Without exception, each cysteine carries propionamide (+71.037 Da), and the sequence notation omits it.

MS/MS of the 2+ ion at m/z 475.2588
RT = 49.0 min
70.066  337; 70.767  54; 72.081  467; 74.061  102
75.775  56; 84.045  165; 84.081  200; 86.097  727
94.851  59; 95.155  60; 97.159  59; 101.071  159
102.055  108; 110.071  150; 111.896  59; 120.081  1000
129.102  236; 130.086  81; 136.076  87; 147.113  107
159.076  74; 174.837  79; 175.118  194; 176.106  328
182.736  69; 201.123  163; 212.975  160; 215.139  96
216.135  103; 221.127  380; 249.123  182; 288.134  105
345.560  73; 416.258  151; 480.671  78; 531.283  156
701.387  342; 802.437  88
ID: FTGLDLQR
Confidence: very high, 98%
Monoisotopic mass: 948.5029 Da; Precursor mass error: +0.2 ppm; Matched intensity: 54%; Backbone bonds with an ion: 5 of 7; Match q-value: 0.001; Stretches of unproven order: G3-L4, L6-Q7
What each peak is: [(74.061, "immonium T"), (84.045, "immonium Q-NH3"), (86.097, "immonium L/I"), (101.071, "immonium Q"), (120.081, "immonium F"), (159.076, "TG internal"), (175.118, "y(1)"), (221.127, "a(2)"), (249.123, "b(2)"), (288.134, "b(3)-H2O"), (416.258, "y(3)"), (531.283, "y(4)"), (701.387, "y(6)"), (802.437, "y(7)")]

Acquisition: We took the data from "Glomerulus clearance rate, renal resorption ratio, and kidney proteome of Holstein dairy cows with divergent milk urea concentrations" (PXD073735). Taxon: Bos taurus. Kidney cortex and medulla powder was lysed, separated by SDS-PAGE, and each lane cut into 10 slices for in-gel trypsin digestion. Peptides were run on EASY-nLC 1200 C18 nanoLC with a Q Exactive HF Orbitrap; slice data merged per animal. Conditions of this sample: strain: German Holstein; material: kidney cortex and medulla; medium: total mixed ration, 15% crude protein. The proteins underwent trypsin digestion. The measurements were made on Q Exactive HF.